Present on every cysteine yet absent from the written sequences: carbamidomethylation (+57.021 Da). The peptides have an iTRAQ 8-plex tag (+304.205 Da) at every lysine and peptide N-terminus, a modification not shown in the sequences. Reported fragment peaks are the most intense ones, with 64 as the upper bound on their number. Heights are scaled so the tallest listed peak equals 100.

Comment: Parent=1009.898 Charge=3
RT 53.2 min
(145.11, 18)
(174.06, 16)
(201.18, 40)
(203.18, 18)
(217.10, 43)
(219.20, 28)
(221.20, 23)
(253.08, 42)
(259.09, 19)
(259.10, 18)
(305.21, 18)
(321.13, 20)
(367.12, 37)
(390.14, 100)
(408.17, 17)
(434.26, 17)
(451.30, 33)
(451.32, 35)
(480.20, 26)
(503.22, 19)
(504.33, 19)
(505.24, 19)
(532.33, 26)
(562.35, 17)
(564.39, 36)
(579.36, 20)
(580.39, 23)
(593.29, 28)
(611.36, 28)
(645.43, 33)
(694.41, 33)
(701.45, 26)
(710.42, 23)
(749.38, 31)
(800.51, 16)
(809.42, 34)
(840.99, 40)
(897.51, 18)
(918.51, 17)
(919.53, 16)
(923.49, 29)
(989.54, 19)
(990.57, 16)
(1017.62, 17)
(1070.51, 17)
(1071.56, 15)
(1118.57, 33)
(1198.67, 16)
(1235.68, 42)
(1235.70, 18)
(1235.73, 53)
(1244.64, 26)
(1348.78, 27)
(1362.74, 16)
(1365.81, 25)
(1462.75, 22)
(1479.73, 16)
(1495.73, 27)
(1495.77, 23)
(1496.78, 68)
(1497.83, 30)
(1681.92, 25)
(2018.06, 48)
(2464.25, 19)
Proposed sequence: NLLSADAEGSLSLFDADGFVHLK
Estimated probability: 0.90
Other contenders: none
Modified residues: only the fixed ones; Calculated mass: 3026.6174 Da; Matched intensity: 16%; Cleavages seen: 9 of 22; Order taken from the database: N1-L2, L3-D6, G9-S12, L13-F19
Peak labels:
mz,ion
451.32,y1
564.39,y2
701.45,y3
800.51,y4
532.33,b2
918.51,b6
989.54,b7
1118.57,b8
1462.75,b12
1244.64,b10-H2O
504.33,a2

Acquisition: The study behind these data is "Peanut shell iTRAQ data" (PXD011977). Taxonomy: Arachis hypogaea. Recorded for this sample: run type: fraction series; material: shell; extract: high-pH reversed-phase peptide fraction; itraq channels: mixed treatment conditions. Protease: trypsin. The mass spectrometer was TripleTOF 5600.